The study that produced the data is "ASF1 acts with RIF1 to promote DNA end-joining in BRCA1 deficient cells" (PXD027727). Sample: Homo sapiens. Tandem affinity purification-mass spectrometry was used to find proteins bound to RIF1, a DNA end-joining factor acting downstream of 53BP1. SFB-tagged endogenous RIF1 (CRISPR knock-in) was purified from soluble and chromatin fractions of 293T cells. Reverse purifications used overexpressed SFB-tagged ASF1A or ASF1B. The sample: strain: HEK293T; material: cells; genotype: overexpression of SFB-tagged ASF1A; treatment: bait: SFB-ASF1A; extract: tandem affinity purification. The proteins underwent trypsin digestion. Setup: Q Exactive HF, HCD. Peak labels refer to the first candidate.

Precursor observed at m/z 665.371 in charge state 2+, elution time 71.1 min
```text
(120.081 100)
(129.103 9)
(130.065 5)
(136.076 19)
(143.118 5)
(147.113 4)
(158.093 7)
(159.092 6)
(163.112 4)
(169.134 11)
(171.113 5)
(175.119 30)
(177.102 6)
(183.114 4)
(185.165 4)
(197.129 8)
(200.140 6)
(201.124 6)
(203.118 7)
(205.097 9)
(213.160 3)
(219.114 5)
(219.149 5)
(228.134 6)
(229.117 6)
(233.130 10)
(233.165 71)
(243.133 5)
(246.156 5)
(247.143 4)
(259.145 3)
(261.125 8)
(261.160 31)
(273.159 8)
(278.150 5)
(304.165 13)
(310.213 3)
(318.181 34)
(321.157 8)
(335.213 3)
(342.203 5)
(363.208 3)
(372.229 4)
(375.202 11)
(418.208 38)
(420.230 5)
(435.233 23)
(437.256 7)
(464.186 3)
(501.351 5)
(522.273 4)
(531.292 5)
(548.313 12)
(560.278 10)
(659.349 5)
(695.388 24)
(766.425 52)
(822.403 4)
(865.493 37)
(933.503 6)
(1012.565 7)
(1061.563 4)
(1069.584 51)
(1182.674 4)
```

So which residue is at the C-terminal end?
That is arginine (R).

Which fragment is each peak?
immonium F (120.081) | a(2) (233.165) | y(6) (766.425) | y(9) (1069.584) | y(3)-NH3 (418.208) | y(7) (865.493) | b(3) (318.181) | b(2) (261.160) | y(1) (175.119) | y(5) (695.388) | y(3) (435.233) | immonium Y (136.076) | internal GFV (304.165) | y(6)-NH3(2+) (375.202) | internal PY-CO (233.130) | internal GF (205.097) | internal PY (261.125) | y(2)-NH3 (321.157) | y(1)-NH3 (158.093) | y(8) (1012.565) | internal GF-CO (177.102) | internal LG (171.113) | internal LG-CO (143.118) | y(4)-NH3 (531.292) | internal AF (219.114) | internal FV-CO (219.149) | internal FV (247.143) | y(10) (1182.674)

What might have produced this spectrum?
FLGFVAFLPYR
Chance of being right: 0.99
Close rivals: -

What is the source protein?
Codanin-1 (CDAN1, Q8IWY9), residues 639 to 649.

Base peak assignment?
The ion observed at m/z 120.081 is immonium F. It represents the immonium ion of phenylalanine.

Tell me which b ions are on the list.
b2 and b3.